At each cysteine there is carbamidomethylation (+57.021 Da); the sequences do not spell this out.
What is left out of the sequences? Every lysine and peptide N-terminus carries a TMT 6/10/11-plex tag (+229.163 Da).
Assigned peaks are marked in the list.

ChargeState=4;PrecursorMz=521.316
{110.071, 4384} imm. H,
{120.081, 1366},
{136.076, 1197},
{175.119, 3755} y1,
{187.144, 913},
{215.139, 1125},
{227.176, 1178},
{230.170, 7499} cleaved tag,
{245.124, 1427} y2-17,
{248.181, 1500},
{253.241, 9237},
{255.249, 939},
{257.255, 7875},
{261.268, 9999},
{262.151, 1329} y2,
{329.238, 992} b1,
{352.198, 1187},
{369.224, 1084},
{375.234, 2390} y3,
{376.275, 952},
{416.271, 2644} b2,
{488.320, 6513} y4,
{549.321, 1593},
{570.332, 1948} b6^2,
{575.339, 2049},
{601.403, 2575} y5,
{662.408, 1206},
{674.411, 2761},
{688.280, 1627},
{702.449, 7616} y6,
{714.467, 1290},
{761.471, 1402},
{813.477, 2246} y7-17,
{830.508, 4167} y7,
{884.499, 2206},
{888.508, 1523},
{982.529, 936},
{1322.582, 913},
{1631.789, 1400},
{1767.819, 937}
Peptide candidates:
#1 VSHKDNIQTIILSR [0.99]
Molecular formula: C86[13C]8H162N24[15N]2O26
Calculated mass: 2081.2363 Da
Intensity explained: 46%
Bond coverage: 10 of 13
Observed mass: 2081.235 Da

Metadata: The biological material was derived from Mytilus galloprovincialis. Experimental condition: run type: fraction series; material: gills; mixed conditions: control, solvent control (acetone) and TDCPP 10 µg/L at 7 and 28 days; extract: high pH reversed-phase peptide fraction; fraction: fraction 7. The digestion used trypsin. The mass spectrometer was LTQ Orbitrap Elite.